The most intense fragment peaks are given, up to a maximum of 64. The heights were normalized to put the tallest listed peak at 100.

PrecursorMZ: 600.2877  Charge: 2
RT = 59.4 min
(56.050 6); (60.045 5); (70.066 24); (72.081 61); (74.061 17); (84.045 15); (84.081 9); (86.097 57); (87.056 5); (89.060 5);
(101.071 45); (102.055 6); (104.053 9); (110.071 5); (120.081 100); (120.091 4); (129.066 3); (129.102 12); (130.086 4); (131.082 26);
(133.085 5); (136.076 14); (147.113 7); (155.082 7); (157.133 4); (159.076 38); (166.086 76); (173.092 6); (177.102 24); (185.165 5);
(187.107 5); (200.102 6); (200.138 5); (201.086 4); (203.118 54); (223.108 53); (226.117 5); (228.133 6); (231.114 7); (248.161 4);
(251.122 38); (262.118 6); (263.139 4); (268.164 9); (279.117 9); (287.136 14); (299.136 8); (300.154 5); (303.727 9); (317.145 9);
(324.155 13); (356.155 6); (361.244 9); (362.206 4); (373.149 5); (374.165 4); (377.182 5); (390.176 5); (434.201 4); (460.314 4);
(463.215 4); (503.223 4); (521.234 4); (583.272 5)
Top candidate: SAQFNLGSATGF
Estimated confidence: 99%
Other possibilities: none
Formula: C53H78N14O18; Error: -0.8 ppm; Bonds covered: 6 of 11; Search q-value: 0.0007; Protein: UDP-glucose 4-epimerase (FTRO_0070890, A0A3F3H110); Residues: 246-257; Neutral mass: 1198.561 Da; Specificity: one end was not made by the enzyme
Peak identities:
* 166.086 = y1
* 223.108 = y2
* 324.155 = y3
* 159.076 = b2
* 287.136 = b3
* 434.201 = b4
* 377.182 = y4-H2O
* 521.234 = y6-H2O
* 60.045 = a1
* 131.082 = a2
* 155.082 = int. AT-H2O
* 173.092 = int. AT
* 200.102 = int. AQ
* 200.138 = int. NL-CO
* 228.133 = int. NL
* 262.118 = int. FN
* 317.145 = int. GSAT
* 390.176 = int. QFN
* 74.061 = T immonium
* 84.045 = Q-NH3 immonium
* 86.097 = L/I immonium
* 87.056 = N immonium
* 101.071 = Q immonium
* 120.081 = F immonium

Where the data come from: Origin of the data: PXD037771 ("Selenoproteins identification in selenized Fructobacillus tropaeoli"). Sample organism: Fructobacillus tropaeoli. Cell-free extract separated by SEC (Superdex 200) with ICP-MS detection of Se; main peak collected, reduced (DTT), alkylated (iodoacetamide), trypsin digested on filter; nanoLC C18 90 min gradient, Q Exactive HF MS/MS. Cleaved with trypsin. Instrument used: Q Exactive HF. Fragmentation used: HCD.